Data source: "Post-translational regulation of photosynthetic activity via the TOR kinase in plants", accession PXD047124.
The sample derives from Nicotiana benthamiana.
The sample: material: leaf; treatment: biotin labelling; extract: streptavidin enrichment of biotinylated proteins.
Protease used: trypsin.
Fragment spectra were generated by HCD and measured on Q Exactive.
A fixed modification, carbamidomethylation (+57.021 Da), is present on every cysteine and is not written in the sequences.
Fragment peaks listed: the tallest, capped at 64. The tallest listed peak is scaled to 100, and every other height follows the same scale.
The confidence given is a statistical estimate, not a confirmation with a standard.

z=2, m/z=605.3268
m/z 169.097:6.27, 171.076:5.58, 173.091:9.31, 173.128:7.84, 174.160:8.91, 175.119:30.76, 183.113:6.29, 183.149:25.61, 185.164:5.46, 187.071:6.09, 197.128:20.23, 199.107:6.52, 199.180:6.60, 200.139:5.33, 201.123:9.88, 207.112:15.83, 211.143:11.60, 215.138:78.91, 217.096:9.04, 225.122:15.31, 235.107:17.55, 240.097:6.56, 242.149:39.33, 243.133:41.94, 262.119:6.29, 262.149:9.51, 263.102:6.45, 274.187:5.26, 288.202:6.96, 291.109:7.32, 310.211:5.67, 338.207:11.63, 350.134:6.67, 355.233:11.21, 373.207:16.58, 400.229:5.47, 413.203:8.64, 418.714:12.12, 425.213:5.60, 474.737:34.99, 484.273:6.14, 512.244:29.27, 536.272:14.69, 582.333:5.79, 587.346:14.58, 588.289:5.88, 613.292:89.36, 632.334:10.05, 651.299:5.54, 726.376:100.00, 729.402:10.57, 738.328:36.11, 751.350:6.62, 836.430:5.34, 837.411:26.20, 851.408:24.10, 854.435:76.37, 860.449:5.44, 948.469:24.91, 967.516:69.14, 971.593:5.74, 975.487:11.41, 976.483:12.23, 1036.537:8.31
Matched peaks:
175.119	y1 +R
262.149	y2 +S
425.213	y3 +Y
512.244	y4 +S
613.292	y5 +T
726.376	y6 +L
854.435	y7 +Q
967.516	y8 +L
243.133	b2 +EI
484.273	b4 +LQ
836.430	y7-H2O
837.411	y7-NH3
418.714	y7-H2O(2+)
225.122	b2-H2O
338.207	b3-H2O
215.138	a2
242.149	int. LQ
355.233	int. ILQ
Possible peptides:
1) EILQLTSYSR: 99%
Theoretical neutral mass: 1208.6401 Da
Error: -0.9 ppm
Bonds covered: 8 of 9
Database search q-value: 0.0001
Measured neutral mass: 1208.639 Da
Residues whose order the peaks leave open: E1-I2